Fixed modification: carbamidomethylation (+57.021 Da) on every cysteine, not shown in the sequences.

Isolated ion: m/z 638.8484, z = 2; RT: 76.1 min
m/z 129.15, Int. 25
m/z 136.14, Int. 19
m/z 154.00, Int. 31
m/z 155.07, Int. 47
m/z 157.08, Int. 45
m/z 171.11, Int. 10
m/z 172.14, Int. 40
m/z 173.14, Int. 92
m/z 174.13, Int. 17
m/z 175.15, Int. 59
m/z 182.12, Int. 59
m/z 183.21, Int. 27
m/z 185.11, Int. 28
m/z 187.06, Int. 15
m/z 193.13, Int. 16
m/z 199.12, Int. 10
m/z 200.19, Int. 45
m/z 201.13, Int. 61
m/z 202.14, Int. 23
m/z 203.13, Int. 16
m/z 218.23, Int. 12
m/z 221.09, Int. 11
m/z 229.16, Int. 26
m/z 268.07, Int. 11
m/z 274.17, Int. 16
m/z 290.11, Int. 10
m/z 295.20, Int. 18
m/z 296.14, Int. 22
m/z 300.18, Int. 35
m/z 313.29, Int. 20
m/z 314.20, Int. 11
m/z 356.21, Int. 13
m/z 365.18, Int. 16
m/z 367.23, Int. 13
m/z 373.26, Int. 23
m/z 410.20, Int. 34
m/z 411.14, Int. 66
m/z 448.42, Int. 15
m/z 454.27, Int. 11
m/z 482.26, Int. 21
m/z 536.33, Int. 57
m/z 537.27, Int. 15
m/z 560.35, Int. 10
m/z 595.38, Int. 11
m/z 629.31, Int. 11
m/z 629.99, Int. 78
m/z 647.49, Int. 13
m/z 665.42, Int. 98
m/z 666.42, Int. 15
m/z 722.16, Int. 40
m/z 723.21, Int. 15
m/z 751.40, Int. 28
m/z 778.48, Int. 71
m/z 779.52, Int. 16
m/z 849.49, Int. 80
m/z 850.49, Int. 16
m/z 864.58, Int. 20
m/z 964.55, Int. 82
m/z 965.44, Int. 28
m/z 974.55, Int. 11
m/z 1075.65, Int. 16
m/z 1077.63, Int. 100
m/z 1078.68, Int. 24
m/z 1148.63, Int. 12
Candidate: QALDAIEYVVR
Estimated probability: 0.99
Elemental formula: C57H93N15O18
Precursor mass error: -0.0 ppm
Matched intensity: 62%
Cleavages seen: 10 of 10
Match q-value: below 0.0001
Protein's organism: Mycolicibacterium smegmatis
Neutral mass: 1275.682 Da
Matched peaks: imm(Y) (136.14), y_1-H2O (157.08), a_2 (172.14), y_1 (175.15), b_2-H2O (182.12), b_2 (200.19), y_2 (274.17), b_3-H2O (295.20), b_3-NH3 (296.14), b_3 (313.29), y_3-NH3 (356.21), y_3 (373.26), b_4-H2O (410.20), b_4-NH3 (411.14), b_5-NH3 (482.26), y_4 (536.33), y_4 13C (537.27), b_6-NH3 (595.38), precursor-H2O++ (629.99), y_5 (665.42), y_5 13C (666.42), y_6 (778.48), y_6 13C (779.52), y_7 (849.49), y_7 13C (850.49), y_8 (964.55), y_8 13C (965.44), y_9 (1077.63), y_9 13C (1078.68), y_10 (1148.63)

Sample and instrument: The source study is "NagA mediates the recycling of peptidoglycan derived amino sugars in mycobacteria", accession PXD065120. The sample material stems from Mycolicibacterium smegmatis. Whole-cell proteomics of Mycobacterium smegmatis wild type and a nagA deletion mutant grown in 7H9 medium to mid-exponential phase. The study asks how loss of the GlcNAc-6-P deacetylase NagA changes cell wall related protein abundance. The sample: material: whole cells; medium: Middlebrook 7H9; time: mid-exponential phase (OD600 0.8); genotype: wild type. Proteolysis was carried out with trypsin. These spectra were measured on Orbitrap Fusion. MS2 resolution: low (0.5 m/z tolerance).